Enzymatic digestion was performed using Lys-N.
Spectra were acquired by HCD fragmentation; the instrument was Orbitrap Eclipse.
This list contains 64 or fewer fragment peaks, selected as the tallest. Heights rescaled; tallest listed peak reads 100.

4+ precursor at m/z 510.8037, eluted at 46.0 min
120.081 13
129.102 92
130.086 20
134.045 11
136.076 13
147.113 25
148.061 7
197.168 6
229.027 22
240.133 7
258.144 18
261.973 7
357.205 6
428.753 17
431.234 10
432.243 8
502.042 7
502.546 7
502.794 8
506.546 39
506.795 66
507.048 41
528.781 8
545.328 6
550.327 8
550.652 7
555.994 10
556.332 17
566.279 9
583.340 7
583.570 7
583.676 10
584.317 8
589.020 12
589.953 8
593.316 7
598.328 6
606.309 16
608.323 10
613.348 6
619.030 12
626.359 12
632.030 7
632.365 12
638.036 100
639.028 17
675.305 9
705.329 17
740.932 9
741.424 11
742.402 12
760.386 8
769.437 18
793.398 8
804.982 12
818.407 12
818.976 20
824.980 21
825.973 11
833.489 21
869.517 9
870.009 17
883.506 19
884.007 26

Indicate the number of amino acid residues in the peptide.
20 residues in total.

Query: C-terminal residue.
K (lysine).

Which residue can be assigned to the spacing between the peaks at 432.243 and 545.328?
The spacing of 113.085 matches leucine or isoleucine (L/I), whose residue mass is 113.084.

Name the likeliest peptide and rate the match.
#1 KGSTAVGVRGRDIVVLGVEK (confidence 99%)

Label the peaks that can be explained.
* 638.036 = y19^3+
* 129.102 = y1-H2O
* 506.795 = prec-NH3^4+ 13C
* 507.048 = prec-NH3^4+ 13C2
* 506.546 = prec-NH3^4+
* 147.113 = y1
* 824.980 = b17-NH3^2+
* 833.489 = b17^2+
* 130.086 = y1-NH3
* 258.144 = y2-H2O
* 428.753 = b9^2+
* 556.332 = y16^3+
* 632.365 = b19^3+ 13C
* 804.982 = b16^2+
* 619.030 = y18^3+
* 589.020 = b18^3+
* 555.994 = b17^3+
* 432.243 = y4
* 584.317 = b12-NH3^2+
* 632.030 = b19^3+
* 545.328 = y5
* 357.205 = b11^3+

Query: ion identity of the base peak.
Assignment for m/z 638.036: y19^3+, i.e. the last 19 residues (GSTAVGVRGRDIVVLGVEK), charge 3+.

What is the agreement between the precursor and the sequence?
By calculation the m/z is 510.8036, which means an error of +0.3 ppm.

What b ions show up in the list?
b9, b11, b16, b17, b18 and b19.